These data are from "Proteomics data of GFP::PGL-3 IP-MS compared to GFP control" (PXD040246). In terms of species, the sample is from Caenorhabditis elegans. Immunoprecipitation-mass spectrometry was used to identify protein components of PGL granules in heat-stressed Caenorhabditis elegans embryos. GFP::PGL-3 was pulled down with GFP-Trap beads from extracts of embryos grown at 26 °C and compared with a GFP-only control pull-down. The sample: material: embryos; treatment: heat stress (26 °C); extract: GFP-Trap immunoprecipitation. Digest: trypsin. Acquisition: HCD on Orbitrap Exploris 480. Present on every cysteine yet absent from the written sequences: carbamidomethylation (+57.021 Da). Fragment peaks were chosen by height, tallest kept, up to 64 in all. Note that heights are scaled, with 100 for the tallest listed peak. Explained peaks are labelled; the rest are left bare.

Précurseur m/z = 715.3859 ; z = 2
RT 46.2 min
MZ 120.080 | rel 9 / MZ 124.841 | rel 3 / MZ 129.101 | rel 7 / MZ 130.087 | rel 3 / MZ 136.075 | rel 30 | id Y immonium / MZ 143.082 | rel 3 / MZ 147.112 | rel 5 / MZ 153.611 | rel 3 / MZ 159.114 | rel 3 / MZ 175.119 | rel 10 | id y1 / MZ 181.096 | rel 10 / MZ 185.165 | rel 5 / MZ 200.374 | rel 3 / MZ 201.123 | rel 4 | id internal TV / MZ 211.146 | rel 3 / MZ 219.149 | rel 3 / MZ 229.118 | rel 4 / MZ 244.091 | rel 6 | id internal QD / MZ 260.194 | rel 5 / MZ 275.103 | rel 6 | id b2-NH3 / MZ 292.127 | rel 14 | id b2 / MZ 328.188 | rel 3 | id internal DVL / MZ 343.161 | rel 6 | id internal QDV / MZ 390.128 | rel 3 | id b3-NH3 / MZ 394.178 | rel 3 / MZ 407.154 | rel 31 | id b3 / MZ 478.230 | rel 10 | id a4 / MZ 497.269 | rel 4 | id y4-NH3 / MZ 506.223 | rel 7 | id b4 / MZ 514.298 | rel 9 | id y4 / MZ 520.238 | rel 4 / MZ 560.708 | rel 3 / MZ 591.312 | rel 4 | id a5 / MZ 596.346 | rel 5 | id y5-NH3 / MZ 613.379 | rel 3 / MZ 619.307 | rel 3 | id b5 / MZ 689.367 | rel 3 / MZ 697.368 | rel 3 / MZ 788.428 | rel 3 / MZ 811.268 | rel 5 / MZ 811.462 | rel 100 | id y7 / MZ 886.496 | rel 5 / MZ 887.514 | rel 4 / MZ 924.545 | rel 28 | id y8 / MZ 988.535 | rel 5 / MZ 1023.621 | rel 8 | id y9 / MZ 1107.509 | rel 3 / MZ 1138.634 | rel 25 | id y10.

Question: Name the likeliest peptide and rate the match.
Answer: YQDVLPTVPLER
Confidence: 99%
Close rivals: -

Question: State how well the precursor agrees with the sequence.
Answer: Theoretical m/z = 715.3879, thus error = -2.8 ppm.

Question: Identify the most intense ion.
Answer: mz=811.462; ion=y7; description=the last 7 residues (PTVPLER), charge 1+

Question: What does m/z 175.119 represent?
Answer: The peak at m/z 175.119 comes from y1, that is, the last residue (R), charge 1+.